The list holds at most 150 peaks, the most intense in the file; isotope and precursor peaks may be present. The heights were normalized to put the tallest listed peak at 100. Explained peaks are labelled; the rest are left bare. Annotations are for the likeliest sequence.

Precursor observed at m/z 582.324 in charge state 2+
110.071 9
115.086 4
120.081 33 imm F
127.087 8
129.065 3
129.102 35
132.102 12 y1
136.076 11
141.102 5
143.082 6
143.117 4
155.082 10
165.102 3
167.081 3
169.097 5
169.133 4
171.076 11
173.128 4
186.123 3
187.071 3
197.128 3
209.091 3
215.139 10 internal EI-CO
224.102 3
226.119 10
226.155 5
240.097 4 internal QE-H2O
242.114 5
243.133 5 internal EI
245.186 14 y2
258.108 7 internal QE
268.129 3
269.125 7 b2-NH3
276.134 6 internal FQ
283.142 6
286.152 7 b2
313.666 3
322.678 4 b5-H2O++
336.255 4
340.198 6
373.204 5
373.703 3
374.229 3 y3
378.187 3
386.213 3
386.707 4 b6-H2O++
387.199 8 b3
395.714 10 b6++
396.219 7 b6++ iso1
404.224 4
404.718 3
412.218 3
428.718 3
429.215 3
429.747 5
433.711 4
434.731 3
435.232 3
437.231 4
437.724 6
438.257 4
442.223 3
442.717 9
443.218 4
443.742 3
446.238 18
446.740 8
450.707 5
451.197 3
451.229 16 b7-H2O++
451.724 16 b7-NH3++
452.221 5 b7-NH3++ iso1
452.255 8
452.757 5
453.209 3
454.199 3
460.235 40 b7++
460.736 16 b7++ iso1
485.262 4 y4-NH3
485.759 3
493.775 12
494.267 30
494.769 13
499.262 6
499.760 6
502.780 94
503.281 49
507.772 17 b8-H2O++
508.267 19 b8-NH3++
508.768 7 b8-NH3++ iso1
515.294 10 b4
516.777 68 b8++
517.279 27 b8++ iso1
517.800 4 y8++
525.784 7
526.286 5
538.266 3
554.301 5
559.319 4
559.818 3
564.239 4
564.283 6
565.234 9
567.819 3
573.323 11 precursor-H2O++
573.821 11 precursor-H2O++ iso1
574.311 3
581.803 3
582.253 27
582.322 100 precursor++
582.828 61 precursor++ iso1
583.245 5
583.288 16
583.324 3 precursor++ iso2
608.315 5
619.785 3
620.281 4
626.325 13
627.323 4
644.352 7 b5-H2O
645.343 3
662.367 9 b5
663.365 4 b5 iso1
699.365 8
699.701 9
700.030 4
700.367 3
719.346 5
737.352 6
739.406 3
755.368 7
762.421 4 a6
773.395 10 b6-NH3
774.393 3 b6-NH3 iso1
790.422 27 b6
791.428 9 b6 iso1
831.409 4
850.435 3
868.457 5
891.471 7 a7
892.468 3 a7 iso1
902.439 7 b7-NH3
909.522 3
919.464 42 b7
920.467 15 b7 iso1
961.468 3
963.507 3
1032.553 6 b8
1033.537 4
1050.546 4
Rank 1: ERTKFQEIL (0.99)
Molecular formula: C52H86N14O16 | Bonds covered: 8 of 8 | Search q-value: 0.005 | Neutral mass: 1162.633 Da | Order not fixed by the main ion series: none

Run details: The sample was taken from Homo sapiens. The sample: extract: HLA-I bound peptides (immunoprecipitation). Enzyme field: none; sample not digested. Fragmentation: HCD; instrument: Orbitrap Fusion Lumos.